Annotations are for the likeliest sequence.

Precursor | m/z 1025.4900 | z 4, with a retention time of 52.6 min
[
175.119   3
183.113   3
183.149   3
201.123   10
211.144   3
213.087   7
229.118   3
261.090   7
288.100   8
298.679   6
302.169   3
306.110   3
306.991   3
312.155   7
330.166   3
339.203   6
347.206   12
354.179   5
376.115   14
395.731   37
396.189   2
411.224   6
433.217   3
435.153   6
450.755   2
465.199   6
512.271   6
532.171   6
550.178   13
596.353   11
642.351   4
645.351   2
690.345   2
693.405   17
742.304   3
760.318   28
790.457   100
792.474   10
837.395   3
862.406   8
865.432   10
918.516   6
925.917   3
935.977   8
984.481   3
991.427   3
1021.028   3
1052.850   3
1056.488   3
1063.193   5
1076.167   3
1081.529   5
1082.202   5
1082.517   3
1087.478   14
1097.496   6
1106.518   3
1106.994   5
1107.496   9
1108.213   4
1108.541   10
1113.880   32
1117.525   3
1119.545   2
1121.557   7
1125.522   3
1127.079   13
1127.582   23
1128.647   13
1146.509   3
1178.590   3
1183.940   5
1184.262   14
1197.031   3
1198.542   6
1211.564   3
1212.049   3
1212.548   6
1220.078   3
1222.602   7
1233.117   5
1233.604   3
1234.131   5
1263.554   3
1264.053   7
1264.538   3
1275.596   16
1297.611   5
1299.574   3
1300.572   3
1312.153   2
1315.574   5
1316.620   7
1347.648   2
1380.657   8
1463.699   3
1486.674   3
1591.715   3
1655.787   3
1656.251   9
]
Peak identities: 175.119 y1 | 596.353 y5 | 298.679 y5++ | 693.405 y6 | 347.206 y6++ | 790.457 y7 | 395.731 y7++ | 918.516 y8 | 1128.647 y10 | 935.977 y16++ | 1021.028 y18++ | 1127.079 y20++ | 1233.117 y22++ | 1312.153 y24++ | 1081.529 y31+++ | 1113.880 y32+++ | 306.110 b3 | 435.153 b4 | 550.178 b5 | 760.318 b7 | 288.100 b3-H2O | 532.171 b5-H2O | 742.304 b7-H2O | 183.149 internal PL-CO | 211.144 internal PL | 213.087 internal DP | 261.090 internal ME | 339.203 internal PLQ | 376.115 internal MED | 396.189 internal PGPGS | 1127.582 y20++ M+1
Matches:
* SSMEDPLPGPGSPSHSAPDPDGLPHFMETPLQPPPPVQR: fairly confident
Modified residues: none
Share of listed intensity explained: 54%
Bonds covered: 16 of 38
Source protein: Golgi reassembly-stacking protein 1 (GORASP1, Q9BQQ3)
Protein positions: 263-301

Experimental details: Material from Homo sapiens was analysed. Fragmented using HCD.